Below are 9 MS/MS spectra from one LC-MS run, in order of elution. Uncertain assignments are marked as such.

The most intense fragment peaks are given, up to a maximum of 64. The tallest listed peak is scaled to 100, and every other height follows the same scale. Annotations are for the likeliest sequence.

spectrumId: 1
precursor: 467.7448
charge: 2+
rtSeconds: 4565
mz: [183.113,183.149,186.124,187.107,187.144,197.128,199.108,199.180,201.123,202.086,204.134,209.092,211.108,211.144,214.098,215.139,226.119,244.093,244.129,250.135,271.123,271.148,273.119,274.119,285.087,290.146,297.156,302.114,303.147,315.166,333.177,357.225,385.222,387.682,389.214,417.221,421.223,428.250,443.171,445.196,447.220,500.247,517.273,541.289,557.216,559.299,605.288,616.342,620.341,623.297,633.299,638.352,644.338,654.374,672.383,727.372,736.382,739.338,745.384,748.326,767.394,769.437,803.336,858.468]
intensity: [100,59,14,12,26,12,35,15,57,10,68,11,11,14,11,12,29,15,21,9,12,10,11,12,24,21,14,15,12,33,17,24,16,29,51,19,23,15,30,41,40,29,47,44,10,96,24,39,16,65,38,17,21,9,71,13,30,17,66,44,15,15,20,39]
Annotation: 421.223 y(3) +VM[Oxidation]R, 623.297 y(4) +W[Oxidation], 736.382 y(5) +I, 417.221 y(6)(2+) +P, 199.108 b(2) +TP, 357.225 y(3)-64, 559.299 y(4)-64, 605.288 y(4)-18, 672.383 y(5)-64, 769.437 y(6)-64, 385.222 y(6)-64(2+)
Candidate: TPIW[Oxidation]VM[Oxidation]R 0.40

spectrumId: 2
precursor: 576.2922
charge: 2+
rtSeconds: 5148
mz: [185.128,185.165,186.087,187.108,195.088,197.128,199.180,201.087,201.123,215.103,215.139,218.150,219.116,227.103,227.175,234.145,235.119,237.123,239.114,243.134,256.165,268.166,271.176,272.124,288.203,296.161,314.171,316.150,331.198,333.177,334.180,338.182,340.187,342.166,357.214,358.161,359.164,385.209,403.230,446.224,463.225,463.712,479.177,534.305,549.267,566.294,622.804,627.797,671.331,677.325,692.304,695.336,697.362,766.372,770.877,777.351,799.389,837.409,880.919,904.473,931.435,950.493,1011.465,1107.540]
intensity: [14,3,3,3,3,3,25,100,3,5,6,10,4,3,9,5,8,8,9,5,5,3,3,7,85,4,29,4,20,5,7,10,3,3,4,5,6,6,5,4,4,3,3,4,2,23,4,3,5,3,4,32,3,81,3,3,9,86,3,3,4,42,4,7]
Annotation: 288.203 y(2) +LR, 403.230 y(3) +D, 566.294 y(4) +Y, 695.336 y(5) +E, 766.372 y(6) +A, 837.409 y(7) +A, 950.493 y(8) +L, 201.087 b(2) +AE, 314.171 b(3) +L, 385.209 b(4) +A, 271.176 y(2)-17, 549.267 y(4)-17, 677.325 y(5)-18, 296.161 b(3)-18, 357.214 a(4), 185.128 int(LA), 215.139 int(EL-28), 243.134 int(EL), 256.165 int(LAA), 272.124 int(AAE), 479.177 int(AEYD)
Candidate: AELAAEYDLR selected as M+1 0.99
Molecular formula: C50H79N13O18 | Bond coverage: 7 of 9 | Source protein: Methyltransferase type 12 (CT1637, Q8KBZ3) | Residues whose order the peaks leave open: A1-E2, L9-R10

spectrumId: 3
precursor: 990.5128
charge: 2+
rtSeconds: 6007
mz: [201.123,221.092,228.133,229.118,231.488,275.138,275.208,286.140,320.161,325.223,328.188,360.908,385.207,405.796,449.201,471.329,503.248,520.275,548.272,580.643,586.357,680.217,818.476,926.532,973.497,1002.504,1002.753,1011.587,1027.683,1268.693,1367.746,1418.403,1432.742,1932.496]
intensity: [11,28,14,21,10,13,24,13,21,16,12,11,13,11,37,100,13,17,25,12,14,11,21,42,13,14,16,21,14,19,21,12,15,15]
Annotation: 275.208 y(2) +KK, 471.329 y(4) +PV, 586.357 y(5) +D, 221.092 b(2) +YG, 320.161 b(3) +V, 449.201 b(4) +E, 548.272 b(5) +V, 1011.587 y(10)-64, 1268.693 y(12)-64, 1367.746 y(13)-64, 520.275 a(5), 286.140 int(GVE), 325.223 int(PVK), 328.188 int(VEV), 385.207 int(GVEV)
Candidate: YGVEVVQEM[Oxidation]ATGIDPVKK selected as M+1 0.90
Molecular formula: C87H143N21O29S | Bond coverage: 7 of 17 | Source protein: Sulfide dehydrogenase, flavoprotein subunit (fccB-1, Q8KDN1) | Residues whose order the peaks leave open: Y1-G2, V6-I13, P15-V16

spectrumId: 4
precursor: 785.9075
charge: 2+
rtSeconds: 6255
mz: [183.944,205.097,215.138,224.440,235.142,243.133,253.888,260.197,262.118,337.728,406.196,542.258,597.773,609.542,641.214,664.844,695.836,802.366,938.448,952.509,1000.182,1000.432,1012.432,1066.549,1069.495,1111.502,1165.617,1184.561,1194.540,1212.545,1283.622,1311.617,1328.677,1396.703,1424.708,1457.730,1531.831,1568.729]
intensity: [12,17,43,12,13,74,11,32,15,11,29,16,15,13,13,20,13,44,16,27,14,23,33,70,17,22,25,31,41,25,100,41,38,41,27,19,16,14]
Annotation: 260.197 y(2) +LK, 952.509 y(9), 1066.549 y(10) +N, 1165.617 y(11) +V, 1328.677 y(12) +Y, 664.844 y(12)(2+), 1457.730 y(13) +E, 243.133 b(2) +IE, 406.196 b(3) +Y, 1012.432 b(9), 1111.502 b(10) +V, 1212.545 b(11) +T, 1311.617 b(12) +V, 1424.708 b(13) +L, 1194.540 b(11)-18, 215.138 a(2), 1184.561 a(11), 1283.622 a(12), 1396.703 a(13)
Candidate: IEYVNGANEVTVLK with a sodium ion in place of a proton (+21.982 Da) (unlocalised) 0.90
Source protein: Isocitrate dehydrogenase [NADP] (icd, Q8KFH5)

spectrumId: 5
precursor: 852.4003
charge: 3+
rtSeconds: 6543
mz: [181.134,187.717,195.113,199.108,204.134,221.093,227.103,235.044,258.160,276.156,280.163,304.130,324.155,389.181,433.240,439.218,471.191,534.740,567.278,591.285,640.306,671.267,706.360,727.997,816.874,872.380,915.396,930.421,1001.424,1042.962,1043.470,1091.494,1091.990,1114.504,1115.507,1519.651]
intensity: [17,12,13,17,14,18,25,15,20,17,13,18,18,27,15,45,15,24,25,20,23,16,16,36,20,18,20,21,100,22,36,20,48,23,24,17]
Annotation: 276.156 y(2) +EK, 439.218 y(3) +Y, 567.278 y(4) +Q, 1001.424 y(8), 1114.504 y(9) +I, 1042.962 y(18)(2+), 1091.494 y(19)(2+) +P, 727.997 y(19)(3+), 258.160 b(2)-18, 324.155 int(PPE), 1043.470 y(18)(2+) isotope, 1091.990 y(19)(2+) isotope, 1115.507 y(9) isotope
Candidate: KFPPPEAFSSQSHISSMEQYEK selected as M+1 0.80 or KFPPPEAFSSQ[Deamidated]SHISSMEQYEK 0.05
The extra dalton could be deamidation or an isotope peak.
Source protein: Acetyl-coenzyme A synthetase (acsA, Q8KBY0)

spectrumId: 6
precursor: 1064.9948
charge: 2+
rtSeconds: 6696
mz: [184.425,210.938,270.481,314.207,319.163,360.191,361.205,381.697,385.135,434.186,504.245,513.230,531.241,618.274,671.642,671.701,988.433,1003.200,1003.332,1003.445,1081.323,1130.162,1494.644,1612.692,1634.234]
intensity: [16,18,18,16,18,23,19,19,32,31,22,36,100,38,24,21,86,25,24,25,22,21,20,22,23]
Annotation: 319.163 y(3) +GDK, 434.186 y(4) +N[Deamidated], 531.241 y(5) +P, 618.274 y(6) +S, 988.433 y(9) +PSW, 1494.644 y(13), 513.230 y(5)-18, 360.191 b(3)-18, 504.245 b(5)-18, 385.135 int(PN[Deamidated]GD)
Candidate: LTYSGIYNTQPSWSPN[Deamidated]GDK 0.90
Molecular formula: C95H137N23O33 | Bond coverage: 6 of 18 | Source protein: Protein TolB homolog (CT0636, Q8KEQ0) | Residues whose order the peaks leave open: L1-I6, Y7-Q10, P11-W13, G17-K19

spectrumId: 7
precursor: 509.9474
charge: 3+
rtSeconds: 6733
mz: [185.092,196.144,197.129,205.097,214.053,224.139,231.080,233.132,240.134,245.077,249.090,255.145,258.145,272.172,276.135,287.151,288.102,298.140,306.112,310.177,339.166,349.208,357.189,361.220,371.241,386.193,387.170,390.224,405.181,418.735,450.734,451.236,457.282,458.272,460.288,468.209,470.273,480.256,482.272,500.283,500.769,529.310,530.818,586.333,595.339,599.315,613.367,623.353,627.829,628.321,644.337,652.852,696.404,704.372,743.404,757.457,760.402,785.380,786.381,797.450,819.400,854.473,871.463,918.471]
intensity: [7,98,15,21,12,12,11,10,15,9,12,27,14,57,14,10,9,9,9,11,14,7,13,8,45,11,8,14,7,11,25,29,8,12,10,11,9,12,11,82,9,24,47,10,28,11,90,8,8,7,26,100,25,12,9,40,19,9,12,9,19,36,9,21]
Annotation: none
Candidate: no confident match

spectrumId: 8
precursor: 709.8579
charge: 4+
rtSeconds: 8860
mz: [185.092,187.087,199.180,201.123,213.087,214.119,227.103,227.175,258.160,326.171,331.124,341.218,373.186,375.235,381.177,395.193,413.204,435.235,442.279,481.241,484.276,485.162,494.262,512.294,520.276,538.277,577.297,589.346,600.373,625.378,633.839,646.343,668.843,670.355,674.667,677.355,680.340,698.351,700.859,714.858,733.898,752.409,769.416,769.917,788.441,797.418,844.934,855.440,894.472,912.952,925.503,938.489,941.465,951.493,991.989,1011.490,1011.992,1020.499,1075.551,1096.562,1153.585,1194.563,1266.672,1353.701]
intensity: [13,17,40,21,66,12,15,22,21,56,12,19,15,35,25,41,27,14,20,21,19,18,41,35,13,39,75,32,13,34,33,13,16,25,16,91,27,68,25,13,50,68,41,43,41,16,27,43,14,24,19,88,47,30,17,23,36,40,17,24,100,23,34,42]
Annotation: 375.235 y(3) +TVR, 512.294 y(4) +H, 625.378 y(5) +I, 788.441 y(6) +Y, 925.503 y(7) +H, 520.276 y(8)(2+) +N, 1096.562 y(9) +G, 1153.585 y(10) +G, 577.297 y(10)(2+), 1266.672 y(11) +I, 633.839 y(11)(2+), 1353.701 y(12) +S, 677.355 y(12)(2+), 733.898 y(13)(2+) +L, 769.416 y(14)(2+) +A, 855.440 y(16)(2+) +GD, 912.952 y(17)(2+) +D, 941.465 y(18)(2+) +G, 991.989 y(19)(2+) +T, 1020.499 y(20)(2+) +G, 213.087 b(2) +PD, 326.171 b(3) +L, 413.204 b(4) +S, 698.351 b(6) +VW, 797.418 b(7) +V, 668.843 y(12)-17(2+), 1011.490 y(20)-18(2+), 1011.992 y(20)-17(2+), 395.193 b(4)-18, 494.262 b(5)-18, 680.340 b(6)-18, 185.092 a(2), 670.355 a(6), 201.123 int(LS), 331.124 int(GTGD), 373.186 int(SVW), 769.917 y(14)(2+) isotope
Candidate: PDLSVWVGTGDGDALSIGGNHYIHTVR 0.99
Molecular formula: C125H190N36O40 | Bond coverage: 21 of 26 | Source protein: Alpha oxoglutarate ferredoxin oxidoreductase, beta subunit (CT0162, Q8KG08) | Residues whose order the peaks leave open: P1-D2, V5-W6, G12-D13, T25-R27

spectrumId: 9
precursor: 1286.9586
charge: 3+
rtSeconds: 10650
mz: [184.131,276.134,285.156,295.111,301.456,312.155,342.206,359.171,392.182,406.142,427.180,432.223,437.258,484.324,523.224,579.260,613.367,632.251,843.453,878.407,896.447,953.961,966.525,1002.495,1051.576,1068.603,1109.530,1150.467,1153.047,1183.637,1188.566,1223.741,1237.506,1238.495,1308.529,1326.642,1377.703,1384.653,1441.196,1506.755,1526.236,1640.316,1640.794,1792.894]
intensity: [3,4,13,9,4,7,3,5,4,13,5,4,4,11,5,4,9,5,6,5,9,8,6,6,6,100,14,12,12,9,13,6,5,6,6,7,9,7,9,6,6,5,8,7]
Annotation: 484.324 y(4), 613.367 y(5) +E, 843.453 y(7) +TE, 1068.603 y(9) +PK, 1183.637 y(10) +D, 1377.703 y(12) +GH, 1506.755 y(13) +E, 896.447 y(16)(2+) +GEV, 953.961 y(17)(2+) +D, 1109.530 y(20)(2+) +PVD, 1153.047 y(21)(2+) +S, 1188.566 y(22)(2+) +A, 1326.642 y(24)(2+) +YL, 285.156 b(3) +GVQ, 432.223 b(4) +F, 579.260 b(5) +M[Oxidation], 878.407 b(8) +LDA, 1051.576 y(9)-17, 276.134 int(QF), 295.111 int(FM[Oxidation]), 312.155 int(PVD), 392.182 int(IDY), 427.180 int(PVDD), 523.224 int(FM[Oxidation]LD)
Candidate: GVQFM[Oxidation]LDAVIDYLASPVDDGEVEGHDPKTEEPIVR selected as M+2 0.99
Molecular formula: C169H262N42O59S | Bond coverage: 17 of 34 | Source protein: Elongation factor G (fusA-1, Q8KAG9) | Residues whose order the peaks leave open: G1-Q3, L6-A8, V9-D11, Y12-L13, P16-D18, G20-V22, G24-H25, P27-K28, T29-E30, P32-R35

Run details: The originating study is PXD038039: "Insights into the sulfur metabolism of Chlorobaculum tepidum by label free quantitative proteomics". Taxonomy: Chlorobaculum tepidum TLS. Sample conditions: material: whole cell lysate; time: 20 hours post incubation. Proteins were subjected to digestion with trypsin. The fragmentation method was HCD.